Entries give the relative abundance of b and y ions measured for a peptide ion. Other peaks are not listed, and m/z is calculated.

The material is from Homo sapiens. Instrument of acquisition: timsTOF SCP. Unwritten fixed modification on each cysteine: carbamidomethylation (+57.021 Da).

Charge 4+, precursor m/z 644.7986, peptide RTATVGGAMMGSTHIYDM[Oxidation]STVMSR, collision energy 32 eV
    293.669; 999 = b6 2+
    393.191; 370 = y3
    529.309; 741 = b5
    593.308; 152 = y5
    643.352; 536 = b7
    680.340; 668 = y6
    714.389; 152 = b8
    800.858; 284 = y14 2+
    845.430; 509 = b9
    866.379; 814 = y15 2+
    942.402; 582 = y8
    1221.571; 602 = b13

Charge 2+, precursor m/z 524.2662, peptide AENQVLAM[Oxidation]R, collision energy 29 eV
    315.130; 369 = b3
    322.154; 409 = y2
    393.191; 716 = y3
    443.188; 277 = b4
    506.276; 999 = y4
    542.257; 396 = b5
    605.344; 894 = y5
    726.378; 155 = b7
    733.403; 204 = y6
    847.445; 320 = y7

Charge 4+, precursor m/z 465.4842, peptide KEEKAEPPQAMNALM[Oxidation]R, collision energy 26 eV
    387.187; 702 = b3
    406.711; 670 = b7 2+
    435.238; 548 = y3
    506.276; 419 = y4
    515.282; 464 = b4
    519.267; 883 = b9 2+
    554.785; 999 = b10 2+
    620.306; 354 = b11 2+
    620.318; 535 = y5
    715.362; 606 = b6
    751.359; 586 = y6

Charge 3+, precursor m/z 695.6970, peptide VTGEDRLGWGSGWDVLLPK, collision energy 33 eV
    357.250; 253 = y3
    536.265; 620 = b10 2+
    569.402; 683 = y5
    758.844; 614 = b14 2+
    771.400; 52 = b7
    828.421; 293 = b8
    864.921; 52 = b16 2+
    927.530; 276 = y8
    942.984; 827 = y17 2+
    993.508; 999 = y18 2+
    1215.575; 316 = b12